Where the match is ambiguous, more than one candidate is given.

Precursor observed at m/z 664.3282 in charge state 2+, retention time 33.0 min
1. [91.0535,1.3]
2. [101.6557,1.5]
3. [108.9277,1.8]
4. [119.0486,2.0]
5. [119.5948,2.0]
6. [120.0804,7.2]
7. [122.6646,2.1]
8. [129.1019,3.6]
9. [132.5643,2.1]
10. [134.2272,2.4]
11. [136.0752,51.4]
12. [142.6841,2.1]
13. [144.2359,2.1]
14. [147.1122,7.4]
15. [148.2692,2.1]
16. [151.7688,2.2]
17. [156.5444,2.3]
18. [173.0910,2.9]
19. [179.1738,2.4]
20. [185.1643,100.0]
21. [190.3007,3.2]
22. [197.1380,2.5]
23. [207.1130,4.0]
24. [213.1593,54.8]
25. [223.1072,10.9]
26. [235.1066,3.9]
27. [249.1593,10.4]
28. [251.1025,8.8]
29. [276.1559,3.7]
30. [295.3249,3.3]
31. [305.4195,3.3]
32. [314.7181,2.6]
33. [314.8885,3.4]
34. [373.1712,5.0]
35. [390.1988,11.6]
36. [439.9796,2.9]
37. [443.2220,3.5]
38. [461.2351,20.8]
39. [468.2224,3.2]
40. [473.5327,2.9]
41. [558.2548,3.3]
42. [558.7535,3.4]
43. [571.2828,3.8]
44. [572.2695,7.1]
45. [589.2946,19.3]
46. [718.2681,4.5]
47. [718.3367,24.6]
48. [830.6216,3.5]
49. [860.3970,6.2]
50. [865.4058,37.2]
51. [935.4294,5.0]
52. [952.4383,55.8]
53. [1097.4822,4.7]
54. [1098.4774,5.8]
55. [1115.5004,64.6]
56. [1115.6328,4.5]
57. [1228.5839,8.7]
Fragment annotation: 147.1122 y1, 276.1559 y2, 390.1988 y3, 461.2351 y4, 589.2946 y5, 718.3367 y6, 865.4058 y7, 952.4383 y8, 1115.5004 y9, 558.2548 y9(2+), 1228.5839 y10, 213.1593 b2, 129.1019 y1-18, 373.1712 y3-17, 443.2220 y4-18, 571.2828 y5-18, 572.2695 y5-17, 1097.4822 y9-18, 1098.4774 y9-17, 185.1643 a2, 207.1130 internal-SF-28, 223.1072 internal-YS-28, 235.1066 internal-SF, 251.1025 internal-YS, 120.0804 immonium F, 136.0752 immonium Y, 558.7535 y9(2+) isotope
Possible identities:
* VLYSFEQANEK 0.99
Elemental formula: C60H90N14O20; Mass error: -2.8 ppm; Explained intensity: 85%; Measured neutral mass: 1326.642 Da

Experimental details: Sample origin: Prevotella intermedia ATCC 25611 = DSM 20706. Conditions of this sample: strain: ATCC 25611. Proteolysis was carried out with trypsin. What were the spectra measured on? Orbitrap Fusion Lumos.